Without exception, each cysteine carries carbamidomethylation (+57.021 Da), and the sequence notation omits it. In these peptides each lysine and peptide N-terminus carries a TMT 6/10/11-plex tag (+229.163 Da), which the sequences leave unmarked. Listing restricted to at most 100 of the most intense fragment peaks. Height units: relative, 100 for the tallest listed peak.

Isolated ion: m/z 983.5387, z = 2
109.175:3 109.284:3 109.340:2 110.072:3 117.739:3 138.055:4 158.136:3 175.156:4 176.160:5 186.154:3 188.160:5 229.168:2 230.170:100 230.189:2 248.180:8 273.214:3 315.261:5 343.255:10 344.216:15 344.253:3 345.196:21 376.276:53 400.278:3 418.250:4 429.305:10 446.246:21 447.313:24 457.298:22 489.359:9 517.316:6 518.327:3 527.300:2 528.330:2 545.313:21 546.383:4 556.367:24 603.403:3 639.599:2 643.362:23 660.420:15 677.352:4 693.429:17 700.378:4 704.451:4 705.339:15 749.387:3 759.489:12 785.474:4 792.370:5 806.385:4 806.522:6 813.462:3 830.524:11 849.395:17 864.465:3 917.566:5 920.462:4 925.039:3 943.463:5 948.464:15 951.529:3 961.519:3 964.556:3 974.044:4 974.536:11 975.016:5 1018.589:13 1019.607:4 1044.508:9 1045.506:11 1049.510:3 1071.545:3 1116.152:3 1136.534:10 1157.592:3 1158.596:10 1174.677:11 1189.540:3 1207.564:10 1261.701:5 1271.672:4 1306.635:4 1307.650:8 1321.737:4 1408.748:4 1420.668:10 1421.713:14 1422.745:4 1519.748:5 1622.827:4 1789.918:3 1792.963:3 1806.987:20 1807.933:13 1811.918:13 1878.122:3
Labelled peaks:
376.276: y1 +K
447.313: y2 +A
546.383: y3 +V
660.420: y4 +N
759.489: y5 +V
830.524: y6 +A
917.566: y7 +S
1018.589: y8 +T
1174.677: y10 +GV
1261.701: y11 +S
345.196: b1 +D
446.246: b2 +T
545.313: b3 +V
705.339: b4 +C
792.370: b5 +S
849.395: b6 +G
948.464: b7 +V
1049.510: b8 +T
1136.534: b9 +S
1207.564: b10 +A
1306.635: b11 +V
1420.668: b12 +N
1519.748: b13 +V
527.300: b3-H2O
418.250: a2
517.316: a3
920.462: a7
974.536: prec-H2O^2
975.016: prec-NH3^2
230.170: tag ion
Suggested sequence: DTVCSGVTSAVNVAK
Conf.: secure, 99%
Theoretical neutral mass: 1965.0607 Da
Precursor mass error: +1.1 ppm
Share of listed intensity explained: 52%
Bond coverage: 14 of 14
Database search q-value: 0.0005
Species: Homo sapiens

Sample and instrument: In terms of species, the sample is from Homo sapiens. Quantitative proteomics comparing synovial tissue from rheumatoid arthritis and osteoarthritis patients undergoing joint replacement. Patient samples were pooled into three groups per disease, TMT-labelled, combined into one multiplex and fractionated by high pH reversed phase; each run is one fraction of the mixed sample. Conditions of this sample: run type: fraction series; material: synovial tissue; mixed groups: rheumatoid arthritis pools and osteoarthritis pools; extract: high pH reversed-phase peptide fraction. Protein cleavage by trypsin. Precursors were fragmented using HCD; instrument: Q Exactive.